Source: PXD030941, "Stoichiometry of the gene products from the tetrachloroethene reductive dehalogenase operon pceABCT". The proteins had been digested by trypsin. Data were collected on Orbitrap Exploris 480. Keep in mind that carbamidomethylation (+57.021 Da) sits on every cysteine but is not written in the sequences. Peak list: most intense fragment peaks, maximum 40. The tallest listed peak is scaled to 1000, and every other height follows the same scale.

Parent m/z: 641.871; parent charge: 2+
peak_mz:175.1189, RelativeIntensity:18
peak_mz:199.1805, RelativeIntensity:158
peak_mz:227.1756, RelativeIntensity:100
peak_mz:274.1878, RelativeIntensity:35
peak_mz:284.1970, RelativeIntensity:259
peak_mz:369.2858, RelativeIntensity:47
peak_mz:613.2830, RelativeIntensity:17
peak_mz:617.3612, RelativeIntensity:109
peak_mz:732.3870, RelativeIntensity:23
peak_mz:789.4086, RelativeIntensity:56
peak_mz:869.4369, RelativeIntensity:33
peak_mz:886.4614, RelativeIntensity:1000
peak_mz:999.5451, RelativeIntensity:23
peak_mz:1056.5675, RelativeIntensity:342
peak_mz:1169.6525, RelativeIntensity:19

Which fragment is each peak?
y1 +R = 175.1189, y2 +V = 274.1878, y5 +TLE = 617.3612, y6 +D = 732.3870, y7 +G = 789.4086, y8 +P = 886.4614, y9 +L = 999.5451, y10 +G = 1056.5675, y11 +I = 1169.6525, b2 +II = 227.1756, b3 +G = 284.1970, y8-NH3 = 869.4369, a2 = 199.1805, int. PGDTLE = 613.2830

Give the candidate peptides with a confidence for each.
IIGLPGDTLEVR 99%

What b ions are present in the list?
b2 and b3.

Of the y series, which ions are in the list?
y1, y2, y5, y6, y7, y8, y9, y10 and y11.